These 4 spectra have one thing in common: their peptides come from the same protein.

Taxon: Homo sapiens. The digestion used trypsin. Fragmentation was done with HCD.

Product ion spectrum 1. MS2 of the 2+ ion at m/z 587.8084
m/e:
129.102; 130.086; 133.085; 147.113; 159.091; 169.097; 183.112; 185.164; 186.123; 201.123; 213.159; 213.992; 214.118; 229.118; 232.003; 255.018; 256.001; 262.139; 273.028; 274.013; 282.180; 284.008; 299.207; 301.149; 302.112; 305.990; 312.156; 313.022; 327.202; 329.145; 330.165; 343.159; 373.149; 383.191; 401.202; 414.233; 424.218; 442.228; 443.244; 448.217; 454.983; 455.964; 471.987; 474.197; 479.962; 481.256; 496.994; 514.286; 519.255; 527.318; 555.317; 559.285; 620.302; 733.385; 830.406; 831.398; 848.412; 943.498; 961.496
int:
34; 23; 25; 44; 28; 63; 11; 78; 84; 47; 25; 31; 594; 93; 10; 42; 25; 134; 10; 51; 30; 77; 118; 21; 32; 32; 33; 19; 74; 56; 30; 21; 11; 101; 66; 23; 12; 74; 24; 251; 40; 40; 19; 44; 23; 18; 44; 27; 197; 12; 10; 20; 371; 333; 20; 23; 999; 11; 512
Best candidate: GGVIDITAWDK
Reliability: very strong, 99%
Identified fragments: 129.102 (y1-H2O), 130.086 (y1-NH3), 147.113 (y1), 159.091 (imm W), 185.164 (internal VI-CO), 186.123 (a3), 201.123 (internal ID-CO), 213.159 (internal VI), 214.118 (b3), 229.118 (internal ID), 262.139 (y2), 299.207 (a4), 302.112 (internal WD), 312.156 (internal DIT-H2O), 327.202 (b4), 330.165 (internal DIT), 373.149 (internal AWD), 401.202 (internal DITA), 414.233 (a5), 424.218 (b5-H2O), 442.228 (b5), 448.217 (y3), 474.197 (internal TAWD), 481.256 (y8++), 519.255 (y4), 527.318 (a6), 555.317 (b6), 620.302 (y5), 733.385 (y6), 830.406 (y7-H2O), 848.412 (y7), 961.496 (y8)

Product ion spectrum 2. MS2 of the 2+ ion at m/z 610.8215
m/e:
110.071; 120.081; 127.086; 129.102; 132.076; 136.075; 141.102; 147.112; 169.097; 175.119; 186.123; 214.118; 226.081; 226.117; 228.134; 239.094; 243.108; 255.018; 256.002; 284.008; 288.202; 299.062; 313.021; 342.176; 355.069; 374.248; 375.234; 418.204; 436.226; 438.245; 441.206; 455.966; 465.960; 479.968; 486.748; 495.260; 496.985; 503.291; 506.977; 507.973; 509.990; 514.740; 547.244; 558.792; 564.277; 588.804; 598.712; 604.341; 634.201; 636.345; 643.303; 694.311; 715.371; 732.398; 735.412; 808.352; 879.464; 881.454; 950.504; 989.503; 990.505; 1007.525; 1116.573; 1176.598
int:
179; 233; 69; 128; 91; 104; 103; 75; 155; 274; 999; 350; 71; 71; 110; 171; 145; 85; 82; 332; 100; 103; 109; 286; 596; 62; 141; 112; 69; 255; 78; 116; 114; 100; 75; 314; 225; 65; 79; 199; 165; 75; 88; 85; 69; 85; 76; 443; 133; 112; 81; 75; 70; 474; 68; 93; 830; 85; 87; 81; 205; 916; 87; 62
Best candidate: NVQFQTQSLR
Reliability: very strong, 99%
Identified fragments: 120.081 (imm F), 175.119 (y1), 186.123 (a2), 214.118 (b2), 228.134 (internal VQ), 288.202 (y2), 342.176 (b3), 375.234 (y3), 495.260 (y8-H2O++), 503.291 (y4), 604.341 (y5), 715.371 (y6-NH3), 732.398 (y6), 879.464 (y7), 990.505 (y8-NH3), 1007.525 (y8)

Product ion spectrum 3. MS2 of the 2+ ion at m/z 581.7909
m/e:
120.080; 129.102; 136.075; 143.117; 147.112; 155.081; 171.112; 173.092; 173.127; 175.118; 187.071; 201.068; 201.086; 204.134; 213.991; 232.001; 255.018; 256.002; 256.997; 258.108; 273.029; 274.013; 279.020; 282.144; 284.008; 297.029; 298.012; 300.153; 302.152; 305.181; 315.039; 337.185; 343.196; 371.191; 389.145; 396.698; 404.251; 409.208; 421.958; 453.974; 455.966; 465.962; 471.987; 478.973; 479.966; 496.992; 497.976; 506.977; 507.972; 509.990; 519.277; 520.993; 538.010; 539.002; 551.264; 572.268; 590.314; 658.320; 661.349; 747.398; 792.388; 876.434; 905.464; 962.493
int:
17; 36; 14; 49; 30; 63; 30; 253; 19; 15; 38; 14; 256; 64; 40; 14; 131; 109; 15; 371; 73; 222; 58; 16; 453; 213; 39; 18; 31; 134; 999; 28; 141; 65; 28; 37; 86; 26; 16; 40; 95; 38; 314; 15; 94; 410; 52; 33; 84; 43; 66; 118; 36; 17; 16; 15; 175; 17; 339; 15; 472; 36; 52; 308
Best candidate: AEGLMAADVTGK
Reliability: very strong, 99%
Identified fragments: 129.102 (y1-H2O), 147.112 (y1), 173.092 (a2), 201.086 (b2), 204.134 (y2), 258.108 (b3), 282.144 (internal EGL-H2O), 300.153 (internal EGL), 302.152 (internal GLM), 305.181 (y3), 343.196 (a4), 371.191 (b4), 389.145 (internal MAAD), 396.698 (y8++), 404.251 (y4), 519.277 (y5), 590.314 (y6), 661.349 (y7), 792.388 (y8), 962.493 (y10)

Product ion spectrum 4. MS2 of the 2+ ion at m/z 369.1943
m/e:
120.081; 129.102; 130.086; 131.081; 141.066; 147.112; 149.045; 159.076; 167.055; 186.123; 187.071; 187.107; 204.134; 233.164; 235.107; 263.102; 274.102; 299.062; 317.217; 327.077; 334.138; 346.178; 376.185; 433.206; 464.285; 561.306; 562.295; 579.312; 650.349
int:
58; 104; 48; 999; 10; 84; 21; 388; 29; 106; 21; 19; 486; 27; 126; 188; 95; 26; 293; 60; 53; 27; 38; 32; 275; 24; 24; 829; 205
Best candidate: SADFLGK
Reliability: very strong, 99%
Identified fragments: 120.081 (imm F), 129.102 (y1-H2O), 130.086 (y1-NH3), 131.081 (a2), 141.066 (b2-H2O), 147.112 (y1), 159.076 (b2), 186.123 (y2-H2O), 187.071 (internal AD), 187.107 (y2-NH3), 204.134 (y2), 235.107 (internal DF-CO), 263.102 (internal DF), 274.102 (b3), 317.217 (y3), 334.138 (internal ADF), 376.185 (internal DFL), 433.206 (internal DFLG), 464.285 (y4), 561.306 (y5-H2O), 579.312 (y5), 650.349 (y6)

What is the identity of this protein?
Multiple C2 and transmembrane domain-containing protein 1 (MCTP1, Q6DN14).

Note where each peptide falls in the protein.
NVQFQTQSLR (448-457), GGVIDITAWDK (530-540), AEGLMAADVTGK (635-646), SADFLGK (700-706).

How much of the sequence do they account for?
40 of 999 amino acid residues (4%).